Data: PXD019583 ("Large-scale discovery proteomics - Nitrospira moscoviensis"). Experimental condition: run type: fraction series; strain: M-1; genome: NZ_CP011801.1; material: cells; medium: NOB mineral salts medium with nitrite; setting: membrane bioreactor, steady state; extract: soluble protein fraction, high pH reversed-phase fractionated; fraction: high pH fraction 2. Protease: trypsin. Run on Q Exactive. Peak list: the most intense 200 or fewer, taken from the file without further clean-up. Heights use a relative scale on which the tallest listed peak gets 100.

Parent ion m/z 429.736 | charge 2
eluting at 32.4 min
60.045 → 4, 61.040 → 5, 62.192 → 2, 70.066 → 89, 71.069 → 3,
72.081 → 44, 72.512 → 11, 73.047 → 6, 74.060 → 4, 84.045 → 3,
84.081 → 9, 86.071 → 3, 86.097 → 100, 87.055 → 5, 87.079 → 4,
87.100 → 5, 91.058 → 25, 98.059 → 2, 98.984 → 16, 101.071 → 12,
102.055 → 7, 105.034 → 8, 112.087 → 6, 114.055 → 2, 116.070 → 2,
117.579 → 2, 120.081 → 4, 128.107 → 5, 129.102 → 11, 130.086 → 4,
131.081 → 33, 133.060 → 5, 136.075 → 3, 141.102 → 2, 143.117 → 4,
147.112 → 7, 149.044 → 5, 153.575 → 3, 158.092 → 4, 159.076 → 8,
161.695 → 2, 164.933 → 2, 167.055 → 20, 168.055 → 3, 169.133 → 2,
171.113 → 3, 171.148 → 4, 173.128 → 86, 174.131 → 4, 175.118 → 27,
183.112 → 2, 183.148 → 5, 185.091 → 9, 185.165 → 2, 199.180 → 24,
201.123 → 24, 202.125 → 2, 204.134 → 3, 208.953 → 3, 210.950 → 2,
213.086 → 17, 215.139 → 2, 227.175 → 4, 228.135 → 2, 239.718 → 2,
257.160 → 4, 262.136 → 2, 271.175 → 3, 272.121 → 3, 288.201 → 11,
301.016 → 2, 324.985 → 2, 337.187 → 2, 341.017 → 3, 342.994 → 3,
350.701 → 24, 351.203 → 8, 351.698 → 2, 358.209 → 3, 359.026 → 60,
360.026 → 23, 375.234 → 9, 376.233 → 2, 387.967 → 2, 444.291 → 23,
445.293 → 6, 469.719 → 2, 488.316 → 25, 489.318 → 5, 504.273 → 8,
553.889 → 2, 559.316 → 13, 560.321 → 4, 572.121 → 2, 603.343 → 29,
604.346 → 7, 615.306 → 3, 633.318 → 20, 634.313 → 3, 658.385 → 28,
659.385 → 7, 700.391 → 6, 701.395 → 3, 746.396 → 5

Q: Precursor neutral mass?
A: 857.457 Da; that is (m/z − 1.00728) times 2.

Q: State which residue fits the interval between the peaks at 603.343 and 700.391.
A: The spacing comes out at 97.048. That corresponds to proline (P), residue mass 97.053.

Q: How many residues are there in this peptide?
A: Residues: 8.

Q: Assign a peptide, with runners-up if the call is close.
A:
  SAPDLSLR	0.99

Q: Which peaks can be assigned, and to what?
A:
86.097 → immonium L/I
70.066 → immonium P
131.081 → a2+
603.343 → y5+
175.118 → y1+
488.316 → y4+
350.701 → y6++
288.201 → y2+
375.234 → y3+
159.076 → b2+
351.203 → y6++ 13C
604.346 → y5+ 13C
700.391 → y6+
112.087 → immonium R-NH3
489.318 → y4+ 13C
87.100 → immonium L/I 13C
60.045 → a1+
158.092 → y1-NH3+
71.069 → immonium P 13C
271.175 → y2-NH3+
701.395 → y6+ 13C
358.209 → y3-NH3+
376.233 → y3+ 13C
228.135 → a3+

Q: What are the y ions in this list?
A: y1, y2, y3, y4, y5 and y6.

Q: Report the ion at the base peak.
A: The peak at m/z 86.097 is the ion immonium L/I, which here means the immonium ion of leucine or isoleucine.

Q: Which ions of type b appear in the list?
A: b2.

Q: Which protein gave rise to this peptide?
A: PhoH-like protein (ybeZ, A0A0K2GJL4), residues 91 to 98.